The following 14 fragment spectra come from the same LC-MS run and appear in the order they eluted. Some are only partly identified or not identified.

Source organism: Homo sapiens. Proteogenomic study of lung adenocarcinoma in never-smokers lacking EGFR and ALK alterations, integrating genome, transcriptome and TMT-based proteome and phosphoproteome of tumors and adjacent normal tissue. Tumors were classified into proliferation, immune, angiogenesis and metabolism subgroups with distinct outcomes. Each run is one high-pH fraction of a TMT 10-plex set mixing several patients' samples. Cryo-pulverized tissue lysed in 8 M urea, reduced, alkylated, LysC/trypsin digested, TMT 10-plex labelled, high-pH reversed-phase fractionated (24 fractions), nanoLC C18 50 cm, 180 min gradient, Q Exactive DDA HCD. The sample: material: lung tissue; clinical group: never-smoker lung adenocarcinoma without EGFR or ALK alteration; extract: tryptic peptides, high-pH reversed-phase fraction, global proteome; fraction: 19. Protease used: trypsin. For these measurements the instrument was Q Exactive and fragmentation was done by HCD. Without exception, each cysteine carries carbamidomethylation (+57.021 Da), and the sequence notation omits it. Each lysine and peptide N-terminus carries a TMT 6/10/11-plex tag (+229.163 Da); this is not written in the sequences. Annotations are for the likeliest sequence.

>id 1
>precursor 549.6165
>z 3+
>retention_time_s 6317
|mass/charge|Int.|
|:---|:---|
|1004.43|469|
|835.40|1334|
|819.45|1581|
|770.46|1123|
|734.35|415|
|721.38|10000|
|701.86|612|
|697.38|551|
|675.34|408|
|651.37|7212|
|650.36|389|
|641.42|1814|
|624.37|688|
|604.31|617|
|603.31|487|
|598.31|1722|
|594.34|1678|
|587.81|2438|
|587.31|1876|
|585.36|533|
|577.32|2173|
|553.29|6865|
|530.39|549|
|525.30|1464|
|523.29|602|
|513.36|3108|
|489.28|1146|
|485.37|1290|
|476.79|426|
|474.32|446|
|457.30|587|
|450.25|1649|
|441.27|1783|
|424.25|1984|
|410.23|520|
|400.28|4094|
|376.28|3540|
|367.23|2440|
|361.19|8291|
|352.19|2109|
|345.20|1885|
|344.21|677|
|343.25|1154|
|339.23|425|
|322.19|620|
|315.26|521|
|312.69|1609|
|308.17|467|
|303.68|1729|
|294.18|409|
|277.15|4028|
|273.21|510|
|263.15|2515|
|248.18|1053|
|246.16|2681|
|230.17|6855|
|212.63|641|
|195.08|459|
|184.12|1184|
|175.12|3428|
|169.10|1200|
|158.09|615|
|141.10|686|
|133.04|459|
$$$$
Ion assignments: 175.12 is y1 +R, 322.19 is y2 +F, 450.25 is y3 +Q, 587.31 is y4 +H, 343.25 is b1 +I, 400.28 is b2 +G, 513.36 is b3 +I, 641.42 is b4 +Q, 770.46 is b5 +E, 158.09 is y1-NH3, 315.26 is a1, 485.37 is a3, 133.04 is imm C(cam), 230.17 is whole tag
Sequence: IGIQECQ[+0.9840]HQFR isolated at M+1 (outside chance); or IGIQECQHQFR isolated at M+2 (outside chance); or LGIQECQHQFR isolated at M+2 (outside chance)

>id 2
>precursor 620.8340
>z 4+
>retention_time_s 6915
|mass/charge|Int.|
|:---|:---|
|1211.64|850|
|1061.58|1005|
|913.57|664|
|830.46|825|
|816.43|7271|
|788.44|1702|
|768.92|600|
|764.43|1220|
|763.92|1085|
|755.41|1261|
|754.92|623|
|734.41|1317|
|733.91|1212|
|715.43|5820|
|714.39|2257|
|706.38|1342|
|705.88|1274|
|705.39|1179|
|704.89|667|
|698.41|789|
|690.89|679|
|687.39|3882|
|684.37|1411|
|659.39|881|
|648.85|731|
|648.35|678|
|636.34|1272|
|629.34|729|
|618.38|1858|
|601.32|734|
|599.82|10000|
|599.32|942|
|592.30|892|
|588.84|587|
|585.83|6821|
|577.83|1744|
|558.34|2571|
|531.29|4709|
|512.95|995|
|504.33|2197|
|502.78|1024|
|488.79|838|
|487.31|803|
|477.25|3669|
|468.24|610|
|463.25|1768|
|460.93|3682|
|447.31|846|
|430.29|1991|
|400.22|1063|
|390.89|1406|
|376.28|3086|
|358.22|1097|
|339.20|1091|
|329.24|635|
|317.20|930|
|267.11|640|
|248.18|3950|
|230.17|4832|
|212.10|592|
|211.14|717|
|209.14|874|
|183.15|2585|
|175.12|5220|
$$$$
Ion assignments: 175.12 is y1 +R, 531.29 is y4 +AER, 629.34 is y10++, 714.39 is y12++ +AV, 763.92 is y13++ +V, 317.20 is b1 +S, 430.29 is b2 +L, 558.34 is b3 +Q, 687.39 is b4 +E, 816.43 is b5 +E, 477.25 is b6++ +H, 705.39 is y12-H2O++, 705.88 is y12-NH3++, 754.92 is y13-H2O++, 755.41 is y13-NH3++, 468.24 is b6-H2O++, 659.39 is a4, 788.44 is a5, 230.17 is whole tag, 706.38 is y12-NH3++ isotope, 764.43 is y13++ isotope
Sequence: SLQEEHVAVAQLREEAERR isolated at M+1 (secure)
Modifications: only the fixed ones
Elemental formula: C101[13C]4H176N33[15N]O35
Protein's organism: Homo sapiens

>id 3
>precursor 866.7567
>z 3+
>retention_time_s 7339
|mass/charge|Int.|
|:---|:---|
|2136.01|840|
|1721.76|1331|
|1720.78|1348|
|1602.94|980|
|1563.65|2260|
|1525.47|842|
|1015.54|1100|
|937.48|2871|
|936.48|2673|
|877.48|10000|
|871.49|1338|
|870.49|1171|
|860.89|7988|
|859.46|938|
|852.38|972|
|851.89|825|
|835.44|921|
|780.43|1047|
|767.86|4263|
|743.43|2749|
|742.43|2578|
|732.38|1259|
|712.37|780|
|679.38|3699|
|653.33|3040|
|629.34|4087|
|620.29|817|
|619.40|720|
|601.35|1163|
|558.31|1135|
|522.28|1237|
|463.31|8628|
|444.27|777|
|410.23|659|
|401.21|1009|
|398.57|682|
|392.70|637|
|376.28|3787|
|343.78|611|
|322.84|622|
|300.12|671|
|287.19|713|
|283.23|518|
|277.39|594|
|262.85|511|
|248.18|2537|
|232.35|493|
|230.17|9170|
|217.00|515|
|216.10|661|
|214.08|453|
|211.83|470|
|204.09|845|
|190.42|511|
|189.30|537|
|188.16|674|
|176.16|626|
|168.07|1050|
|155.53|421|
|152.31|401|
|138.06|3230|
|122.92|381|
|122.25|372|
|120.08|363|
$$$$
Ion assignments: 376.28 is y1 +K, 463.31 is y2 +S, 679.38 is y4 +SE, 780.43 is y5 +T, 877.48 is y6 +P, 287.19 is b1 +G, 401.21 is b5++, 522.28 is b7++ +IE, 653.33 is b9++ +FD, 767.86 is b11++ +ND, 1720.78 is b13 +AD, 860.89 is b13++, 859.46 is y6-H2O, 392.70 is b5-NH3++, 851.89 is b13-H2O++, 852.38 is b13-NH3++, 120.08 is imm F, 230.17 is whole tag
Sequence: GPCTRIEFDNDADPTSESK isolated at M+1 (secure)
Modifications: only the fixed ones
Elemental formula: C103[13C]8H175N27[15N]2O40S
Protein's organism: Homo sapiens

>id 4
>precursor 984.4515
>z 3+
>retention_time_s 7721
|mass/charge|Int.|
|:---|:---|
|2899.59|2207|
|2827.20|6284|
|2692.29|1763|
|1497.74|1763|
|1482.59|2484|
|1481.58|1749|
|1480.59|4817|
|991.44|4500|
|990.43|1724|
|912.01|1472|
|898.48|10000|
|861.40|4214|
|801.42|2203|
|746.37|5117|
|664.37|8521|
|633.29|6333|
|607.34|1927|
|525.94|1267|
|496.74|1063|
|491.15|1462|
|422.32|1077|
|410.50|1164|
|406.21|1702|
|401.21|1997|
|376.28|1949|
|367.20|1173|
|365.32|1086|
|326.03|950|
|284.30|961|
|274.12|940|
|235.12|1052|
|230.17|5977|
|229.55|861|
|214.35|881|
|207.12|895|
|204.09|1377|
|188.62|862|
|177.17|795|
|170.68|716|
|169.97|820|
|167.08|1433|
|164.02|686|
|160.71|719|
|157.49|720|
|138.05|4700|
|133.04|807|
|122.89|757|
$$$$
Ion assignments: 376.28 is y1 +K, 607.34 is y3 +AC, 664.37 is y4 +G, 801.42 is y5 +H, 401.21 is y5++, 898.48 is y6 +P, 633.29 is b3 +CQD, 746.37 is b4 +I, 861.40 is b5 +D, 990.43 is b6 +E, 1480.59 is b10, 207.12 is int PH-CO, 235.12 is int PH, 274.12 is int LC, 491.15 is int CSQD, 133.04 is imm C(cam), 230.17 is whole tag, 991.44 is b6 isotope
Sequence: CQDIDECSQDPSLCLPHGACK isolated at M+3 (probable); or CQDIDECSQ[+0.9840]DPSLCLPHGACK isolated at M+2 (outside chance)
Modifications: only the fixed ones
Elemental formula: C114[13C]8H196N32[15N]2O42S4
Protein's organism: Homo sapiens

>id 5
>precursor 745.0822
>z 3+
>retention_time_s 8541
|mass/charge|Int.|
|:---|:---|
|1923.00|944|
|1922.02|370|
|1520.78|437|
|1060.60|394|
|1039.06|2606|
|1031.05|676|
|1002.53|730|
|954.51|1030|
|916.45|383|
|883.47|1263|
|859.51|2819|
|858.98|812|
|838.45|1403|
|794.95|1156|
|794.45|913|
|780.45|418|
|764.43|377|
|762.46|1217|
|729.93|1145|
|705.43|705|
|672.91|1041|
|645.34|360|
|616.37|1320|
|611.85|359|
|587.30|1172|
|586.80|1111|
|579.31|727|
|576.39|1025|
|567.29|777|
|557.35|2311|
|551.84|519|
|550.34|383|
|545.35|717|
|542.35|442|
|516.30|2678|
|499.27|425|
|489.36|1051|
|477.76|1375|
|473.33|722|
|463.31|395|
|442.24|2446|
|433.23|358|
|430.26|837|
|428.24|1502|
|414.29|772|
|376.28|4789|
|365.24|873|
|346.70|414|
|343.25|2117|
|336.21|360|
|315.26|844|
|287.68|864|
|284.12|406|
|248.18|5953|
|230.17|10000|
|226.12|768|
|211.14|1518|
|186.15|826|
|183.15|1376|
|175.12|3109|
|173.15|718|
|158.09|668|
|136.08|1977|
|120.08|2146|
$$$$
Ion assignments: 175.12 is y1 +R, 516.30 is y4 +PLM, 645.34 is y5 +E, 838.45 is y12++, 343.25 is b1 +L, 557.35 is b3 +VD, 551.84 is b6++ +KST, 616.37 is b7++ +E, 672.91 is b8++ +L, 729.93 is b9++ +N, 794.45 is b10++ +E, 858.98 is b11++ +E, 158.09 is y1-NH3, 499.27 is y4-NH3, 315.26 is a1, 230.17 is whole tag, 794.95 is b10++ isotope
Sequence: LVDKSTELNEEPLMR isolated at M+1 (secure)
Modifications: only the fixed ones
Elemental formula: C91[13C]8H168N22[15N]2O31S
Protein's organism: Homo sapiens

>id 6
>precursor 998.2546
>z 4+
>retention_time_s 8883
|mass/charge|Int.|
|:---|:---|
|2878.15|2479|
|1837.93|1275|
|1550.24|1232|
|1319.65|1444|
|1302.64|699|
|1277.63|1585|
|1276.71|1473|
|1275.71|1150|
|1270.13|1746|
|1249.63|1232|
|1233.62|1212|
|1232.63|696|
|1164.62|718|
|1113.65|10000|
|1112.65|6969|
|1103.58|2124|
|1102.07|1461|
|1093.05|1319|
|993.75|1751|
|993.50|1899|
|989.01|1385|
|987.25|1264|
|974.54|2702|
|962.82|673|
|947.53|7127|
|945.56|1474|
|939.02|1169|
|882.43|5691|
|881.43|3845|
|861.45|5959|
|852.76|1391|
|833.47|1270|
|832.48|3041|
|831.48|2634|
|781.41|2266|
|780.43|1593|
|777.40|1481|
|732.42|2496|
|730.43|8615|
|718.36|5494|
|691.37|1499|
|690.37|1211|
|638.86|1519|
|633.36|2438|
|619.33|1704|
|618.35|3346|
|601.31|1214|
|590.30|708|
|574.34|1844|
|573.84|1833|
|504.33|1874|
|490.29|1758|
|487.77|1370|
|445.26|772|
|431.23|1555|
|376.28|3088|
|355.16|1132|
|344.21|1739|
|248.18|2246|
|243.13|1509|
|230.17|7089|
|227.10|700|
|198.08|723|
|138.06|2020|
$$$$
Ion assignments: 376.28 is y1 +K, 633.36 is y3 +PC, 780.43 is y4 +F, 573.84 is y7++ +LPR, 1275.71 is y8 +E, 989.01 is y14++, 1102.07 is y16++ +PE, 962.82 is y22+++, 344.21 is b1 +N, 445.26 is b2 +T, 619.33 is b4 +SS, 732.42 is b5 +L, 861.45 is b6 +E, 974.54 is b7 +L, 1103.58 is b8 +E, 1232.63 is b9 +E, 1319.65 is b10 +S, 1093.05 is y16-H2O++, 1270.13 is y19-H2O++, 601.31 is b4-H2O, 1302.64 is b10-NH3, 993.50 is parent-H2O++++, 993.75 is parent-NH3++++, 355.16 is int PEQ, 230.17 is whole tag, 574.34 is y7++ isotope, 1233.62 is b9 isotope, 1276.71 is y8 isotope
Sequence: NTSSLELEESLPEQPETGRQ[+0.9840]EEELPRFPCK isolated at M+1 (favoured); or NTSSLELEESLPEQPETGRQEEELPRFPCK isolated at M+2 (outside chance)
Protein's organism: Homo sapiens

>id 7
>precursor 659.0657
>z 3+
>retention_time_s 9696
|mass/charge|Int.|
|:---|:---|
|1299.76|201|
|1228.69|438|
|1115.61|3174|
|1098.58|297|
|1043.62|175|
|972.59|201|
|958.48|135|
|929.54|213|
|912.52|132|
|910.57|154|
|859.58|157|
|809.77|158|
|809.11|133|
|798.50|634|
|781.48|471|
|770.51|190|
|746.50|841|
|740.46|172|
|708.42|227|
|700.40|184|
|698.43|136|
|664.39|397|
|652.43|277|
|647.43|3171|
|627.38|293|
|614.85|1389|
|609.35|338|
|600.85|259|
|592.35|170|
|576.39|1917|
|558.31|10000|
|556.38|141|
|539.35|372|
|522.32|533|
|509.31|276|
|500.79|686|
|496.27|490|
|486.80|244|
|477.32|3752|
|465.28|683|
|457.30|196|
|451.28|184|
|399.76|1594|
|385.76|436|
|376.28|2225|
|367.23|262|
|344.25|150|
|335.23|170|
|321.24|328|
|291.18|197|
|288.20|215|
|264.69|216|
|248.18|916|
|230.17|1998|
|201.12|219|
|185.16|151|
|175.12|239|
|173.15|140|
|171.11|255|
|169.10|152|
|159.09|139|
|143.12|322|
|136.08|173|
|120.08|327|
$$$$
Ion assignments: 376.28 is y1 +K, 477.32 is y2 +T, 576.39 is y3 +V, 647.43 is y4 +A, 746.50 is y5 +V, 859.58 is y6 +L, 556.38 is b3 +RGI, 335.23 is b4++ +I, 798.50 is b5 +E, 399.76 is b5++, 929.54 is b6 +M, 465.28 is b6++, 500.79 is b7++ +A, 1115.61 is b8 +D, 558.31 is b8++, 1228.69 is b9 +L, 614.85 is b9++, 664.39 is b10++ +V, 539.35 is b3-NH3, 652.43 is b4-NH3, 781.48 is b5-NH3, 912.52 is b6-NH3, 1098.58 is b8-NH3, 770.51 is a5, 143.12 is int GI-CO, 171.11 is int GI, 201.12 is int VT, 230.17 is whole tag
Sequence: RGIIEMADLVAVTK isolated at M+1 (secure)
Modifications: only the fixed ones
Elemental formula: C82[13C]8H158N20[15N]2O24S
Protein's organism: Homo sapiens

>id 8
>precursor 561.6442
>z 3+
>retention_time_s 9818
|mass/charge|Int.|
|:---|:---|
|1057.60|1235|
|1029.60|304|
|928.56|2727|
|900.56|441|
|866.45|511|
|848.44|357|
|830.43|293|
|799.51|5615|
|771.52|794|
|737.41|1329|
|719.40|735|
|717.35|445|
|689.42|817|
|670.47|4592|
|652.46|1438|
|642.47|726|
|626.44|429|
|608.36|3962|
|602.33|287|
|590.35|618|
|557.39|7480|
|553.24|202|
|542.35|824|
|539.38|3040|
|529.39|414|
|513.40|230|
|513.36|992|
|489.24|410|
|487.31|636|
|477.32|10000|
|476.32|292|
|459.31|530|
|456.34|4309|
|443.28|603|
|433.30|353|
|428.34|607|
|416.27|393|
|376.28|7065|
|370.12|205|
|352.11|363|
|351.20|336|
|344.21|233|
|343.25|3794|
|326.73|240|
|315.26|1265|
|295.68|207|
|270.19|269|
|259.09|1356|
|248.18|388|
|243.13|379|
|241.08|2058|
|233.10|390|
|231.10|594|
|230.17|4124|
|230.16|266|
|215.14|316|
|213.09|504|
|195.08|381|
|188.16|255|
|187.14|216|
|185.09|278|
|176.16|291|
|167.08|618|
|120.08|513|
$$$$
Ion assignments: none made
Sequence: no peptide assigned

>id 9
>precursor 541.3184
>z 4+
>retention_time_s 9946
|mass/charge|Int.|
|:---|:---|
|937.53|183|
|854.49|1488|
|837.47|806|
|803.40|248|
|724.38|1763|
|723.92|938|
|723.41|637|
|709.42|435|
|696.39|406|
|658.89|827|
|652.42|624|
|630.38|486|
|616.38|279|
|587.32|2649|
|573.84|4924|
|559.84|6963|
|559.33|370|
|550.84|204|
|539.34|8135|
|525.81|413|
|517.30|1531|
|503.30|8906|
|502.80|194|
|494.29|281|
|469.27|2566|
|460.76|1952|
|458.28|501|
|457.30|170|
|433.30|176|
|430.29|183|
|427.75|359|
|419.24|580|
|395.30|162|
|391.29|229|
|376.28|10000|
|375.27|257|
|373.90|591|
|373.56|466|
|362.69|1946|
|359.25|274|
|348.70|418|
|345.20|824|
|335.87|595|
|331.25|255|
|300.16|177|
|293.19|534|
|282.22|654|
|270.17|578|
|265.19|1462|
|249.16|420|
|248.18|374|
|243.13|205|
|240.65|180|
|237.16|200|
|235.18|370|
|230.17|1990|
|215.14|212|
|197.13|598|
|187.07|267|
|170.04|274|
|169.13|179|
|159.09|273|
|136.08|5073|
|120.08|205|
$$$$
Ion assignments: 376.28 is y1 +K, 539.34 is y2 +Y, 270.17 is y2++, 652.42 is y3 +L, 345.20 is b1 +D, 458.28 is b2 +L, 587.32 is b3 +E, 724.38 is b4 +H, 362.69 is b4++, 837.47 is b5 +L, 419.24 is b5++, 359.25 is y1-NH3, 430.29 is a2, 559.33 is a3, 696.39 is a4, 187.07 is int GE, 215.14 is int LE-CO, 243.13 is int LE, 300.16 is int IGE, 136.08 is imm Y, 230.17 is whole tag
Sequence: DLEHLM[+15.9949]LLIGELYK isolated at M+1 (probable)
Modifications: oxidation on M6
Elemental formula: C94[13C]8H167N19[15N]2O27S
Protein's organism: Homo sapiens

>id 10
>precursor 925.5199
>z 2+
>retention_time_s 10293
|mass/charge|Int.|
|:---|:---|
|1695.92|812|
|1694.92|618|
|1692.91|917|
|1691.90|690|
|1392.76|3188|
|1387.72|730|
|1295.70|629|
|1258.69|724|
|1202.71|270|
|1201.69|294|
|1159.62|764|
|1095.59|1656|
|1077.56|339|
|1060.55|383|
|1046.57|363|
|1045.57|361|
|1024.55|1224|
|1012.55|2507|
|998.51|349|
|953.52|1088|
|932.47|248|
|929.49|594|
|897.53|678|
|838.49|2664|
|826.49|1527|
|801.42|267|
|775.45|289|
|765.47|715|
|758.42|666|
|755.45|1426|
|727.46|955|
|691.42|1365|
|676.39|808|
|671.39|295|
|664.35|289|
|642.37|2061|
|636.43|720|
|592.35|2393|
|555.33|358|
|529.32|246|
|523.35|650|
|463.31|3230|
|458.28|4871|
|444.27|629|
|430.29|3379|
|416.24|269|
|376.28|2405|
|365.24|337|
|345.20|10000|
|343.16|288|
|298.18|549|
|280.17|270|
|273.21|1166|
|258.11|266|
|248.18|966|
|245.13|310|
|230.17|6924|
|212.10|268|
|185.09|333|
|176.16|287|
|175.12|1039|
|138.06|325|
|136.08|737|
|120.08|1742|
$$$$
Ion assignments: 376.28 is y1 +K, 463.31 is y2 +S, 592.35 is y3 +E, 691.42 is y4 +V, 838.49 is y5 +F, 953.52 is y6 +D, 1024.55 is y7 +A, 1095.59 is y8 +A, 1295.70 is y10 +SL, 1392.76 is y11 +P, 345.20 is b1 +D, 458.28 is b2 +L, 555.33 is b3 +P, 642.37 is b4 +S, 755.45 is b5 +L, 826.49 is b6 +A, 897.53 is b7 +A, 1012.55 is b8 +D, 1159.62 is b9 +F, 1258.69 is b10 +V, 1387.72 is b11 +E, 430.29 is a2, 727.46 is a5, 185.09 is int PS, 258.11 is int AAD, 280.17 is int LPS-H2O, 298.18 is int LPS, 120.08 is imm F, 230.17 is whole tag
Sequence: DLPSLAADFVESK (secure)
Modifications: only the fixed ones
Elemental formula: C78[13C]8H138N16[15N]2O26
Precursor mass error: +0.7 ppm
Protein's organism: Homo sapiens
Termini: one end was not made by the enzyme

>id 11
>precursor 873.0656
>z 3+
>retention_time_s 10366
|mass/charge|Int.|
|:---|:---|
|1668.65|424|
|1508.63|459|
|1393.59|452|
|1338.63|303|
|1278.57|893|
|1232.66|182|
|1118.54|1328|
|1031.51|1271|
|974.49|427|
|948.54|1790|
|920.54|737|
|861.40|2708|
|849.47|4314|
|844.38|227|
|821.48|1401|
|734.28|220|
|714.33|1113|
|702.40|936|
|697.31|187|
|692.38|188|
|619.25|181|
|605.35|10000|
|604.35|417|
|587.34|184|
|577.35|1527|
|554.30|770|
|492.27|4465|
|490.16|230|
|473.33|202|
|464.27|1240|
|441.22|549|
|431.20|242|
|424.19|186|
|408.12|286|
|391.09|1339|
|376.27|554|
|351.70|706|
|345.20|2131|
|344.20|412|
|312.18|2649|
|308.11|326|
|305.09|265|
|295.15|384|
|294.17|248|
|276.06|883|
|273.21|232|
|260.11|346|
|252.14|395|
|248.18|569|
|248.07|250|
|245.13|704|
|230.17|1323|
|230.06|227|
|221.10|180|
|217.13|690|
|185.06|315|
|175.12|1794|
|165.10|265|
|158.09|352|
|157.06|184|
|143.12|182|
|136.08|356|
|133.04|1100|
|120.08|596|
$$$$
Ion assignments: 175.12 is y1 +R, 312.18 is y2 +H, 441.22 is y3 +E, 554.30 is y4 +L, 714.33 is y5 +C, 861.40 is y6 +F, 431.20 is y6++, 974.49 is y7 +I, 1031.51 is y8 +G, 1118.54 is y9 +S, 1278.57 is y10 +C, 1393.59 is y11 +D, 697.31 is y11++, 1508.63 is y12 +D, 1668.65 is y13 +C, 345.20 is b1 +D, 492.27 is b2 +F, 605.35 is b3 +L, 702.40 is b4 +P, 849.47 is b5 +F, 948.54 is b6 +V, 1338.63 is b9 +CDD, 158.09 is y1-NH3, 294.17 is y2-H2O, 295.15 is y2-NH3, 424.19 is y3-NH3, 844.38 is y6-NH3, 587.34 is b3-H2O, 464.27 is a2, 577.35 is a3, 821.48 is a5, 920.54 is a6, 217.13 is int PF-CO, 230.06 is int CS-H2O, 245.13 is int PF, 248.07 is int CS, 260.11 is int VC, 276.06 is int CD, 305.09 is int CSG, 308.11 is int FC, 344.20 is int PFV, 391.09 is int CDD, 490.16 is int VCDD, 619.25 is int PFVCD, 734.28 is int PFVCDD, 120.08 is imm F, 133.04 is imm C(cam), 230.17 is whole tag
Sequence: DFLPFVCDDCSGIFCLEHR isolated at M+1 (secure)
Modifications: only the fixed ones
Elemental formula: C112[13C]4H171N28[15N]O34S3
Protein's organism: Homo sapiens

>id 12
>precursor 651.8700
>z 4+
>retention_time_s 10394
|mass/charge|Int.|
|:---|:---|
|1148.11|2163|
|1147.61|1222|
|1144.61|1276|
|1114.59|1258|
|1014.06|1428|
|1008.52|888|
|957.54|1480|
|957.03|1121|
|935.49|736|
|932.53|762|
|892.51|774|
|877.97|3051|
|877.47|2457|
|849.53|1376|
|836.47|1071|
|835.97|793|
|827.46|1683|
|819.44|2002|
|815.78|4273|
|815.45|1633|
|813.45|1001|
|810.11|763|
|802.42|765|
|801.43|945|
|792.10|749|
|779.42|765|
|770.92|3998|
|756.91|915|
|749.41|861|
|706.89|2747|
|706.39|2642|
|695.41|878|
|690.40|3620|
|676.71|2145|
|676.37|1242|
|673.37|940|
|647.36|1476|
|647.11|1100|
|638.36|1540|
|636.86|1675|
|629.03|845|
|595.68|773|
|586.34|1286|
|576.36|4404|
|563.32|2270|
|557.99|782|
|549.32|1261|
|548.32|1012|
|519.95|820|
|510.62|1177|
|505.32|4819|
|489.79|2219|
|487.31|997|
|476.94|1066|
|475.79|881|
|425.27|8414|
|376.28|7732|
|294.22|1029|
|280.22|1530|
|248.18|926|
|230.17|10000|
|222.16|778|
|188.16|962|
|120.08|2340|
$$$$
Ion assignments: 376.28 is y1 +K, 505.32 is y2 +E, 576.36 is y3 +A, 690.40 is y4 +N, 819.44 is y5 +E, 932.53 is y6 +L, 877.47 is y12++, 1008.52 is y14++ +FD, 294.22 is b1++ +K, 849.53 is b3 +FD, 425.27 is b3++, 489.79 is b4++ +E, 563.32 is b5++ +F, 636.86 is b6++ +F, 476.94 is b7+++ +R, 779.42 is b8++ +E, 519.95 is b8+++, 835.97 is b9++ +L, 892.51 is b10++ +L, 957.03 is b11++ +E, 638.36 is b11+++, 1014.06 is b12++ +N, 676.37 is b12+++, 487.31 is y2-H2O, 673.37 is y4-NH3, 801.43 is y5-H2O, 802.42 is y5-NH3, 706.39 is b7-NH3++, 770.92 is b8-NH3++, 827.46 is b9-NH3++, 647.11 is parent-NH3++++, 120.08 is imm F, 230.17 is whole tag, 647.36 is parent-NH3++++ isotope, 676.71 is b12+++ isotope, 706.89 is b7-NH3++ isotope, 836.47 is b9++ isotope, 877.97 is y12++ isotope, 957.54 is b11++ isotope
Sequence: KFDEFFRELLENAEK isolated at M+2 (secure)
Modifications: only the fixed ones
Elemental formula: C112[13C]12H191N24[15N]3O33
Protein's organism: Homo sapiens

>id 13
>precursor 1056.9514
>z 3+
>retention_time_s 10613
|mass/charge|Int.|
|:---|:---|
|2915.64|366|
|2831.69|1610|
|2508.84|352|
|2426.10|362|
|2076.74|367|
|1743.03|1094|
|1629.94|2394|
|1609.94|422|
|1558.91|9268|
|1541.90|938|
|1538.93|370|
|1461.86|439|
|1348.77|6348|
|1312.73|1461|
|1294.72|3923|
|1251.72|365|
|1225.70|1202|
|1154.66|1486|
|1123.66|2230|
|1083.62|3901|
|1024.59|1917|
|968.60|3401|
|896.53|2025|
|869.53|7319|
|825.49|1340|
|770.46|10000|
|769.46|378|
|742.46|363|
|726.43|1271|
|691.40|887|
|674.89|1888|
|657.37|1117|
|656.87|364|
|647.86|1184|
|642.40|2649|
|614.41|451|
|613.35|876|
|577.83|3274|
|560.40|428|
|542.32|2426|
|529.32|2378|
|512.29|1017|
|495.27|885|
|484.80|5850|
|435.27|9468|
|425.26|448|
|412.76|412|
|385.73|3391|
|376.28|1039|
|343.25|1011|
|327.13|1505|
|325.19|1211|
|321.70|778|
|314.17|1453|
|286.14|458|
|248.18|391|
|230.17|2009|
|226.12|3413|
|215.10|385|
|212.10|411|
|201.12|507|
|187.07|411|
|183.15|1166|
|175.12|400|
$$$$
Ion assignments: 175.12 is y1 +R, 425.26 is y3 +HI, 512.29 is y4 +S, 726.43 is y6 +TI, 825.49 is y7 +V, 896.53 is y8 +A, 1024.59 is y9 +Q, 1123.66 is y10 +V, 1251.72 is y11 +Q, 1348.77 is y12 +P, 674.89 is y12++, 1461.86 is y13 +L, 1558.91 is y14 +P, 1629.94 is y15 +A, 1743.03 is y16 +L, 343.25 is b1 +L, 529.32 is b3 +GE, 642.40 is b4 +I, 770.46 is b5 +Q, 869.53 is b6 +V, 968.60 is b7 +V, 1083.62 is b8 +D, 1154.66 is b9 +A, 1225.70 is b10 +A, 1312.73 is b11 +S, 1609.94 is b14 +LLA, 495.27 is y4-NH3, 1294.72 is b11-H2O, 614.41 is a4, 742.46 is a5, 187.07 is int GE, 201.12 is int SL, 215.10 is int VD, 226.12 is int PQ, 286.14 is int VDA, 314.17 is int VVD, 325.19 is int PQV, 230.17 is whole tag
Sequence: LGEIQVVDAASLLAPLPQVQAVTISHIR isolated at M+1 (secure)
Modifications: only the fixed ones
Elemental formula: C140[13C]4H244N37[15N]O41
Protein's organism: Homo sapiens

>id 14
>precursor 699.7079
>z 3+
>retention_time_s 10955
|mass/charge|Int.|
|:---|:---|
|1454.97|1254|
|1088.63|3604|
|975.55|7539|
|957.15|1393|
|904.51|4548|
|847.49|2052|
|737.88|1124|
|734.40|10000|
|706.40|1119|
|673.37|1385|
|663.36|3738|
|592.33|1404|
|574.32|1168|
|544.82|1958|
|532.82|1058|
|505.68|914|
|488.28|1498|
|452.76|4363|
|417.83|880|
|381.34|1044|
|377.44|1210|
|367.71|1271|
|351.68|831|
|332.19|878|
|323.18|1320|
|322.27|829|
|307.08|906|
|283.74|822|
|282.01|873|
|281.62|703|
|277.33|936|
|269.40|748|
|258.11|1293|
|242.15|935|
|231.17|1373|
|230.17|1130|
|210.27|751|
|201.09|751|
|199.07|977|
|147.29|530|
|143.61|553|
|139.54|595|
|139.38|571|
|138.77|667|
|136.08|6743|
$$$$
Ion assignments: 231.17 is y2 +LV, 592.33 is b3 +FQS, 663.36 is b4 +A, 734.40 is b5 +A, 847.49 is b6 +I, 904.51 is b7 +G, 975.55 is b8 +A, 1088.63 is b9 +L, 574.32 is b3-H2O, 706.40 is a5, 201.09 is int EA, 242.15 is int LQ, 258.11 is int QE, 136.08 is imm Y, 230.17 is whole tag
Sequence: FQSAAIGALQEASEAYLV (probable)
Modifications: only the fixed ones
Elemental formula: C92[13C]4H150N21[15N]O30
Precursor mass error: +1.2 ppm
Termini: one end was not made by the enzyme